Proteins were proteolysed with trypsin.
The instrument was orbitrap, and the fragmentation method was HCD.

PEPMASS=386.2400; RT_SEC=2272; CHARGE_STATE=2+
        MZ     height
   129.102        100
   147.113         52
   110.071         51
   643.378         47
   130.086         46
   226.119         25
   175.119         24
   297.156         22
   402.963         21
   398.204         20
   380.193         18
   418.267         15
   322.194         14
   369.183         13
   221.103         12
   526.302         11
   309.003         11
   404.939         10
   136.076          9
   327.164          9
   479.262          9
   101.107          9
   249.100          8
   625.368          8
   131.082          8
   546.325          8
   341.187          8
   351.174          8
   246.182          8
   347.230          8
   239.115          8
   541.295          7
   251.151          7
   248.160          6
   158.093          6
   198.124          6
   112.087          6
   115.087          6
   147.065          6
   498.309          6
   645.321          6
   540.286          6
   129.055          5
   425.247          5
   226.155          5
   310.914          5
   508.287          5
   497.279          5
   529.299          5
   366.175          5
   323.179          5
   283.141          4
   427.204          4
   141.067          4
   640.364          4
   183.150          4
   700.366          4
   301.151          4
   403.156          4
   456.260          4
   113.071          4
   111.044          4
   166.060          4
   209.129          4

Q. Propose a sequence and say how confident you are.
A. KPQATVK (prob. 99%)

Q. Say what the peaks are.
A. 147.113 -> y1, 246.182 -> y2, 347.230 -> y3, 418.267 -> y4, 546.325 -> y5, 643.378 -> y6, 322.194 -> y6^2+, 226.155 -> b2, 425.247 -> b4, 526.302 -> b5, 625.368 -> b6, 129.102 -> y1-H2O, 130.086 -> y1-NH3, 529.299 -> y5-NH3, 209.129 -> b2-NH3, 508.287 -> b5-H2O, 101.107 -> a1, 283.141 -> internal QAT-H2O, 297.156 -> internal PQA, 301.151 -> internal QAT, 398.204 -> internal PQAT

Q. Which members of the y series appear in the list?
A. y1, y2, y3, y4, y5 and y6.

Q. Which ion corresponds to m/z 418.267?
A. That's y4 at m/z 418.267, in other words the last 4 residues (ATVK), charge 1+.

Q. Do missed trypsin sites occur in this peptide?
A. No missed cleavages.